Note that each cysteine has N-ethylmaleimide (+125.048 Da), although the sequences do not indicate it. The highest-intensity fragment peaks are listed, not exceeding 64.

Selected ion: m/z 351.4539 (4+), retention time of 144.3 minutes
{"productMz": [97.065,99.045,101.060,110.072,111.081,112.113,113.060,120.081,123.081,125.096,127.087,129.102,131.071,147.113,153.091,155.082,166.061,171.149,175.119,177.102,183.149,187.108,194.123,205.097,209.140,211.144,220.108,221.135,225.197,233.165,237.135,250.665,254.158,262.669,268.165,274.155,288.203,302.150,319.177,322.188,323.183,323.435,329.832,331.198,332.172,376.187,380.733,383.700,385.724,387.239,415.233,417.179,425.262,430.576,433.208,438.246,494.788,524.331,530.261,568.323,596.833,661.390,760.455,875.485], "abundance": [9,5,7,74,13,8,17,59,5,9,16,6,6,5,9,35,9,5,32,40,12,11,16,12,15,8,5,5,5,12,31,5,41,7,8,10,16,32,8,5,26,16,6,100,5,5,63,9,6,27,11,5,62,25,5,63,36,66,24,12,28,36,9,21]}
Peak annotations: 175.119 is y1 | 288.203 is y2 | 425.262 is y3 | 524.331 is y4 | 262.669 is y4^2 | 661.390 is y5 | 331.198 is y5^2 | 221.135 is y5^3 | 760.455 is y6 | 380.733 is y6^2 | 254.158 is y6^3 | 875.485 is y7 | 438.246 is y7^2 | 494.788 is y8^2 | 568.323 is y9^2 | 596.833 is y10^2 | 430.576 is y11^3 | 323.183 is y11^4 | 211.144 is b2 | 268.165 is b3 | 415.233 is b4 | 183.149 is a2 | 387.239 is a4 | 127.087 is internal PG-28 | 155.082 is internal PG | 177.102 is internal GF-28 | 205.097 is internal GF | 209.140 is internal VH-28 | 237.135 is internal VH | 302.150 is internal PGF | 376.187 is internal FID | 433.208 is internal GFID | 530.261 is internal PGFID | 110.072 is imm. H | 120.081 is imm. F | 323.435 is y11^4 iso1
Putative peptide: LPGFIDVHVHLR (confidence 99%)
Formula: C66H103N19O15; Precursor error: -1.1 ppm; Intensity explained: 83%; Backbone bonds with an ion: 11 of 11; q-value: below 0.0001; Observed mass: 1401.786 Da; Order not fixed by the main ion series: none

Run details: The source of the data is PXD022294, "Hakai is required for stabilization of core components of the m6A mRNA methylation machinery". The material is from Drosophila melanogaster. Sample details: strain: S2R+; material: cells; genotype: control knockdown (lacZ dsRNA). The protease here was trypsin. Note that the data were acquired on Q Exactive Plus with HCD fragmentation.